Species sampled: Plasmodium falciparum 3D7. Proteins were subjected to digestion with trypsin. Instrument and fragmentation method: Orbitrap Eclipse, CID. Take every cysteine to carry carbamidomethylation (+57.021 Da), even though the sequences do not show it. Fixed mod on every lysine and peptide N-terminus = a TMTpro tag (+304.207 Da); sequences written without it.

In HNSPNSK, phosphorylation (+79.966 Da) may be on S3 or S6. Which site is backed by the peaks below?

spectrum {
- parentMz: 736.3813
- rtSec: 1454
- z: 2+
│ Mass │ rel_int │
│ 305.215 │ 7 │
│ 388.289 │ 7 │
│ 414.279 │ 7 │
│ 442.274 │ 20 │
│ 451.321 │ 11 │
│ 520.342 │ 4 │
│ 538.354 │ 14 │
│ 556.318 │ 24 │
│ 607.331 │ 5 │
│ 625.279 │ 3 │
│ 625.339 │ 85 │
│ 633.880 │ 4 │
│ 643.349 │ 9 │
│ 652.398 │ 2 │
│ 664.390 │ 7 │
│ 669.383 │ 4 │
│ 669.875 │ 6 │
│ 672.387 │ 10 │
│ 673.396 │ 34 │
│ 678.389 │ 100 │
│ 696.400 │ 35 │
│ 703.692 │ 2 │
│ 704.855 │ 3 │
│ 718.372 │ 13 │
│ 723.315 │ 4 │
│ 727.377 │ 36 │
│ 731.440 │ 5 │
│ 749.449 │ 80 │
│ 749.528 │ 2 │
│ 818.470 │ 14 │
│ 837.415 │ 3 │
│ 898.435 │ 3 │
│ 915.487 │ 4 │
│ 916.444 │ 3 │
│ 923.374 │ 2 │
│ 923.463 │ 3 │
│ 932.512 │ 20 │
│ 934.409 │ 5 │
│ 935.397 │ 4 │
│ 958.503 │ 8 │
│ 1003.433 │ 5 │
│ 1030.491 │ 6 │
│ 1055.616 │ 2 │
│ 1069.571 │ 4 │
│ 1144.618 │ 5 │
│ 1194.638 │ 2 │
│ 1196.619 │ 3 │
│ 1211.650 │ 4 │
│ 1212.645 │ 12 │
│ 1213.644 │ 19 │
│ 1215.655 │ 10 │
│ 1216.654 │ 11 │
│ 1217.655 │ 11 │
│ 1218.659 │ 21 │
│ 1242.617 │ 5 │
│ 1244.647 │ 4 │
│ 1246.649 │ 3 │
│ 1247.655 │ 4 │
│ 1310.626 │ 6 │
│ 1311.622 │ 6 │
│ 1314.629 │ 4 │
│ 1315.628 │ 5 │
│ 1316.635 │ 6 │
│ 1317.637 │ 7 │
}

The modification resides on S3; written in full, HNS[Phospho]PNSK. The modification must be on S3, not on S6, to fit y2 at 538.354, y4 at 749.449 and b5 at 934.409.

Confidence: very high
Assignments:
b3-H3PO4	625.339
y4	749.449
parent-H2O++	727.377
b2	556.318
b1	442.274
y6-H3PO4	932.512
y5-H3PO4	818.470
y2	538.354
y1	451.321
tag ion	305.215
a1	414.279
y6	1030.491
b5	934.409
b6-H2O	1003.433
y4-H2O	731.440
y2-H2O	520.342
b3	723.315
y5-H2O	898.435
b6-H3PO4	923.463
y5	916.444
y3	652.398